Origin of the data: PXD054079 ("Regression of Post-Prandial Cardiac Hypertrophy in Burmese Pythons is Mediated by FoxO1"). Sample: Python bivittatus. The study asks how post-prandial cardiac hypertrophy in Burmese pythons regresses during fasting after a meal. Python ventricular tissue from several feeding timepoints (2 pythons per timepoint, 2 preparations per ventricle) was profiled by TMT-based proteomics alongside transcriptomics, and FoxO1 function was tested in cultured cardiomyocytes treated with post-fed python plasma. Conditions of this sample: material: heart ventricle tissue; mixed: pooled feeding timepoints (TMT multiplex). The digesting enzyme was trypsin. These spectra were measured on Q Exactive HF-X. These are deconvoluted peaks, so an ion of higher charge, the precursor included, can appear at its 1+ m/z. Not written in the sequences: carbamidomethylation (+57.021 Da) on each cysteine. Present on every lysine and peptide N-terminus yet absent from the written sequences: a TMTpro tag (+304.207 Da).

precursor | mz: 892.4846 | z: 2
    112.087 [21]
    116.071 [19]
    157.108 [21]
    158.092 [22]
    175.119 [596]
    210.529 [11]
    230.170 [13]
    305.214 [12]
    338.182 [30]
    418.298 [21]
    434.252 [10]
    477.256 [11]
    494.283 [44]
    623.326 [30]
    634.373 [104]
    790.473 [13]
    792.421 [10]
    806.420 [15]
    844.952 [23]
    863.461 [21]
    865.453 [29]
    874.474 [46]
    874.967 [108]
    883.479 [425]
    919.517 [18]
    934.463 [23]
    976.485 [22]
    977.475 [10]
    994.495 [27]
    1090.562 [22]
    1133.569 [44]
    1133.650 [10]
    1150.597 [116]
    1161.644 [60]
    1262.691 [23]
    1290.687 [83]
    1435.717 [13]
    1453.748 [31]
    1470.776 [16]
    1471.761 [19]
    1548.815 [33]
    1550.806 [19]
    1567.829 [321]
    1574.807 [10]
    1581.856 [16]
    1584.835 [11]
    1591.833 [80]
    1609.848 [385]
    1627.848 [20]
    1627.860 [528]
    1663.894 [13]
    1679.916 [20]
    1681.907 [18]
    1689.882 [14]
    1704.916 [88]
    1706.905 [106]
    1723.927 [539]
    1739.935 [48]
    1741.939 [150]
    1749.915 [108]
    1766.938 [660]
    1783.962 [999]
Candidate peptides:
  LTDRELEEYRR (confidence 0.99)
Modified residues: only the fixed ones
Calculated monoisotopic mass: 1782.9549 Da
Precursor mass error: -0.1 ppm
Cleavages seen: 8 of 10
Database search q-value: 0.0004
Taxon: Python bivittatus
Precursor neutral mass: 1782.955 Da
Stretches of unproven order: T2-D3, L6-E7
Fragment annotation:
imm(R-17) 112.087
y1-18 157.108
y1-17 158.092
y1 175.119
tag ion 305.214
b1 418.298
y3-17 477.256
y3 494.283
y4 623.326
b3 634.373
b4 790.473
y6 865.453
parent-18^2 883.479
b5 919.517
y7-18 976.485
y7-17 977.475
y7 994.495
y8-17 1133.569
a7 1133.650
y8 1150.597
b7 1161.644
a8 1262.691
b8 1290.687
b9 1453.748
a10 1581.856
b10-18 1591.833
b10 1609.848
parent 1783.962